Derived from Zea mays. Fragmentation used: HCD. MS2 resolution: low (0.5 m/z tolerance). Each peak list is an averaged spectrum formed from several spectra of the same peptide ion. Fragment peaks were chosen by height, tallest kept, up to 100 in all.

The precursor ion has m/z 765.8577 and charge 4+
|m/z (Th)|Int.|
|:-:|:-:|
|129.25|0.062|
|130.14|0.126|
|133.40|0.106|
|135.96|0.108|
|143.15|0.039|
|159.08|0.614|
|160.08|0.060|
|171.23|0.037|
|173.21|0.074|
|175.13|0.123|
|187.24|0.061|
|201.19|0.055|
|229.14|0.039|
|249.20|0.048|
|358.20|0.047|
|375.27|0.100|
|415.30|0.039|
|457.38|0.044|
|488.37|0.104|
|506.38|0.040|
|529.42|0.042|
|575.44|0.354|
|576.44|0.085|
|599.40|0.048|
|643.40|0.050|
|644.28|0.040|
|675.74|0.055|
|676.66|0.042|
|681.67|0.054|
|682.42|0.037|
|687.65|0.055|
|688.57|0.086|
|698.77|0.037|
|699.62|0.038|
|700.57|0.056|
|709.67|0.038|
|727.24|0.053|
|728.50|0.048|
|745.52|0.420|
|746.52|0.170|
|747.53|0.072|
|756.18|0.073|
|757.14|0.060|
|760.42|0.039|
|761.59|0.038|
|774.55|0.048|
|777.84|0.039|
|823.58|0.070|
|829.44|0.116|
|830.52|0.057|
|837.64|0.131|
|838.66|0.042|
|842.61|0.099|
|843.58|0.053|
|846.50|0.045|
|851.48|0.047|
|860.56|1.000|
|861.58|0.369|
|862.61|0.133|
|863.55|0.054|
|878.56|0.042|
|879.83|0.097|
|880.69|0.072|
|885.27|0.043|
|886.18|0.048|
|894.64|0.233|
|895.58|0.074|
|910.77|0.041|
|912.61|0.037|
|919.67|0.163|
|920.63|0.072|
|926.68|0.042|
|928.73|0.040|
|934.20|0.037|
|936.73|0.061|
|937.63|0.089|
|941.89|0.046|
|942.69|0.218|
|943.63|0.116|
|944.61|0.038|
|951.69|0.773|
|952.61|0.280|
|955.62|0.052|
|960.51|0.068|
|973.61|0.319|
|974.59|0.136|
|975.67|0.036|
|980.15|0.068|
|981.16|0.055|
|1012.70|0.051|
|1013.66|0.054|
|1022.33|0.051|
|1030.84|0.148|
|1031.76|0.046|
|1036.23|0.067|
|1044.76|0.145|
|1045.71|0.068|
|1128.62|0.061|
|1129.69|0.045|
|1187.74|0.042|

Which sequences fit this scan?
SLM(+15.99)HNTEIWMHGGYNNWIDGLSIAER (firm)

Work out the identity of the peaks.
imm. W 159.08; a2 173.21; y1 175.13; b2 201.19; y3 375.27; y4 488.37; y5 575.44; y5 iso1 576.44; b5 599.40; y6 688.57; y7 745.52; y7 iso1 746.52; b7 829.44; b7 iso1 830.52; b14²⁺ 837.64; y8-H2O 842.61; y8 860.56; y8 iso1 861.58; b15²⁺ 894.64; b16-H2O²⁺ or b8 942.69; b16²⁺ 951.69; y9-H2O 955.62; y9 973.61; y9 iso1 974.59; b17²⁺ 1044.76; b9 1128.62; b9 iso1 1129.69

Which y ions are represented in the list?
y1, y3, y4, y5, y6, y7, y8 and y9.

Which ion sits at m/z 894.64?
At m/z 894.64: b15²⁺, corresponding to the first 15 residues (SLMHNTEIWMHGGYN), charge 2+.

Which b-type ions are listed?
b2, b5, b7, b9, b14, b15, b16 and b17.